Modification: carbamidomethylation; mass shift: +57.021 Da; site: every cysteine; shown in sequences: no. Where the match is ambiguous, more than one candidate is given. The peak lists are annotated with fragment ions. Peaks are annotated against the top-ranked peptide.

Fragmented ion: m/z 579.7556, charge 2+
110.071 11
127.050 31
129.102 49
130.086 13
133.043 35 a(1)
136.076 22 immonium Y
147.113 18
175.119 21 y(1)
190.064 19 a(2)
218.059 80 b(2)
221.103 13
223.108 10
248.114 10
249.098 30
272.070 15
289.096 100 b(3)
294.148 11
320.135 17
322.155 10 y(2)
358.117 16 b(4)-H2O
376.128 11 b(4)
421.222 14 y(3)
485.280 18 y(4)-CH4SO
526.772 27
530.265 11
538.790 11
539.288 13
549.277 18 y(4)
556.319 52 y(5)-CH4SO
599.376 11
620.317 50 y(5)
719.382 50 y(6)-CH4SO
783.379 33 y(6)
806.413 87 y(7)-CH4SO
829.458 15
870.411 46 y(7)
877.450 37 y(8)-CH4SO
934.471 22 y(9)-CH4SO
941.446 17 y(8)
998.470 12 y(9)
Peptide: CGASYAQVM[Oxidation]R, probability 0.99
Modified residues: oxidation on M9 | Formula: C46H75N15O16S2 | Calculated mass: 1157.4958 Da | Precursor mass error: +0.8 ppm | Bonds covered: 9 of 9 | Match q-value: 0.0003 | Source protein: Thioredoxin reductase 2, mitochondrial (TXNRD2, Q9NNW7) | Residues: 483-492 | Species: Homo sapiens | Observed mass: 1157.497 Da | Residues the ladder does not order: none

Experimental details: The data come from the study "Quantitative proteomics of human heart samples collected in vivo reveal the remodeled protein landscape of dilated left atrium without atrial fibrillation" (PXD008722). Origin (species): Homo sapiens. The sample: material: right atrium biopsy; clinical group: mitral valve regurgitation; fraction: 8. Protease for the digest: trypsin. Peptides were fragmented with HCD and the spectra were recorded on Q Exactive.